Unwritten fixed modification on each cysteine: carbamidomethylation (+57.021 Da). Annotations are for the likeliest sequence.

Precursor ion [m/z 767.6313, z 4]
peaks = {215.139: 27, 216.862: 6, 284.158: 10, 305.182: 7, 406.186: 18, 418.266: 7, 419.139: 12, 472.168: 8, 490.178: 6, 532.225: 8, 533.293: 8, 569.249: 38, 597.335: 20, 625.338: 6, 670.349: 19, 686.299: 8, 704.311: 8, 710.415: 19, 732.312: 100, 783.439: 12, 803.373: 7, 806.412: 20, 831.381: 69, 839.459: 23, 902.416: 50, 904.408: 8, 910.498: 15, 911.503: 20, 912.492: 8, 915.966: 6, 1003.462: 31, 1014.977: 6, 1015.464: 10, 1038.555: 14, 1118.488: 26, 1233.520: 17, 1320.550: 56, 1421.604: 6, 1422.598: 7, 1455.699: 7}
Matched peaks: 305.182: y3 | 418.266: y4 | 533.293: y5 | 670.349: y6 | 783.439: y7 | 806.412: y14(2+) | 1014.977: y17(2+)
Call: EK[Trimethyl]VAQLEAQCQEPCKDTVQIHDITGK - less likely, 35%
Observed mass: 3066.496 Da

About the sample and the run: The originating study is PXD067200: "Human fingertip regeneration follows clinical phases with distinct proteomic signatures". In terms of species, the sample is from Homo sapiens. Recorded for this sample: material: wound fluid; clinical group: fingertip amputation wound; treatment: silicone finger cap. Enzyme: trypsin. The data come from Q Exactive HF.